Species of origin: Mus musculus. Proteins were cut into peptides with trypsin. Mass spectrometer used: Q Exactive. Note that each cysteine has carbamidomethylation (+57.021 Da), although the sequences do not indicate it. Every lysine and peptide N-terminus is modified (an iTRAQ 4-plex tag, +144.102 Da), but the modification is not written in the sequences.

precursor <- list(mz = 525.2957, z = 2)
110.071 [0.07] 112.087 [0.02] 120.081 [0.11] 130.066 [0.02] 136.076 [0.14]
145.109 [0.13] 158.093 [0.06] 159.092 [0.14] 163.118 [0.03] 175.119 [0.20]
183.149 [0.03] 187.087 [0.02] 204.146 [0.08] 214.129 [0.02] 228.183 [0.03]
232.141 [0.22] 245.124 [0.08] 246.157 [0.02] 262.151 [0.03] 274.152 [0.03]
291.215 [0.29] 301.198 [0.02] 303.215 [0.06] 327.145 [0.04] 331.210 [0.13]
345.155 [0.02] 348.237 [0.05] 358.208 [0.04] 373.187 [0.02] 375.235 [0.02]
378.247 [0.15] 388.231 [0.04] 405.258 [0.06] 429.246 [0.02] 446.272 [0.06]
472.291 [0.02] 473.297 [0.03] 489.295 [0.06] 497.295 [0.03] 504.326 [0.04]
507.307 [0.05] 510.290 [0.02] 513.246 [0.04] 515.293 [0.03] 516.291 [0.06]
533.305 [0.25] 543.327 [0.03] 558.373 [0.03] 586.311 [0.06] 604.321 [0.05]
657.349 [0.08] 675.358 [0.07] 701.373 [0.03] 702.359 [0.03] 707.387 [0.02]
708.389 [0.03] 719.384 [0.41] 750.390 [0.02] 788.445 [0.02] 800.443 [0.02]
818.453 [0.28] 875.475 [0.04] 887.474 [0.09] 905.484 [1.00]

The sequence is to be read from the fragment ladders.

For the precursor at m/z 525.2957 in charge state 2+, the neutral mass is 1048.577 Da.

y ions in order from the C-terminus, measured from water plus a proton (19.018):
y1 175.119: +156.101 = R
y2 262.151: +87.032 = S
y3 375.235: +113.084 = L/I
y4 446.272: +71.037 = A
y5 533.305: +87.033 = S
y6 719.384: +186.079 = W
y7 818.453: +99.069 = V
Gap from the last y ion to MH+: 231.13 = S with the terminal +144.10

b ladder (N-terminus first), start = proton (1.007):
b1 232.141: +231.134 = S with the terminal +144.10
b2 331.210: +99.069 = V
b4 604.321: +273.111 = perhaps C(+57.02) + L/I, or S + W (order unknown)
b5 675.358: +71.037 = A
b6 788.445: +113.087 = L/I
b7 875.475: +87.030 = S
Going from the last b ion to the whole peptide (MH+ minus water): 156.10 = R

Match = SVWSALSR, mass (calc.) = 1048.579 Da. Note that the steps do not separate L from I.

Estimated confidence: 99%
Fragment assignments: y6+ 719.38; y7+ 818.45; y5+ 533.31; b1+ 232.14; y1+ 175.12; immonium W 159.09; cleaved tag 145.11; b2+ 331.21; b5-H2O+ 657.35; y2-NH3+ 245.12; a1+ 204.15; b5+ 675.36; y1-NH3+ 158.09; a3+ 489.30; prec-H2O++ 516.29; b4-H2O+ 586.31; y4+ 446.27; a2+ 303.22; b4+ 604.32; internal-WSA-H2O 327.15; y3-NH3+ 358.21; b7+ 875.48; y5-H2O+ 515.29; y6-H2O+ 701.37; y2+ 262.15; y6-NH3+ 702.36; y3+ 375.24; b6+ 788.45; internal-WSA 345.16; internal-VWS 373.19; y7-H2O+ 800.44; y4-NH3+ 429.25; immonium R-NH3 112.09